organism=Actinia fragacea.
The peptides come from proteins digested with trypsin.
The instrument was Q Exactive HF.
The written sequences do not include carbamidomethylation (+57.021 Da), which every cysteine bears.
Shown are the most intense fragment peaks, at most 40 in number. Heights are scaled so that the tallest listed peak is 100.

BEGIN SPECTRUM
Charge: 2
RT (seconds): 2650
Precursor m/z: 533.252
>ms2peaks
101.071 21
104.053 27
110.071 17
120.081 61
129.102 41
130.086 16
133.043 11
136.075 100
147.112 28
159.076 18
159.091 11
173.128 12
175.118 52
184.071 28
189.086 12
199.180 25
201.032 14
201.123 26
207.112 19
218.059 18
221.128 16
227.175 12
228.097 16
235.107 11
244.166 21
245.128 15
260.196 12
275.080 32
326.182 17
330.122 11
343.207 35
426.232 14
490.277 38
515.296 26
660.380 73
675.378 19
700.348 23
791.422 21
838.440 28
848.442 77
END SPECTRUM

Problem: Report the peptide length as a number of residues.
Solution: Residue count: 10.

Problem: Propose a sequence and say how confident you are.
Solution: GCGMGLFPAR
Reliability: almost certain

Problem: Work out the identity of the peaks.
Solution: {"y8": 848.44, "y6": 660.38, "immonium F": 120.08, "y1": 175.12, "y4": 490.28, "y3": 343.21, "b3": 275.08, "immonium M": 104.05, "y7": 791.42, "b2": 218.06, "y3-NH3": 326.18, "int FP": 245.13, "immonium C(cam)": 133.04}

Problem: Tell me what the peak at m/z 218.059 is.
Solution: That peak, m/z 218.059, is b2: the first 2 residues (GC), charge 1+.

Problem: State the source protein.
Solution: E3 ubiquitin-protein ligase parkin (LOC116296685, A0A6P8I6F2, Actinia tenebrosa), residues 315 to 324.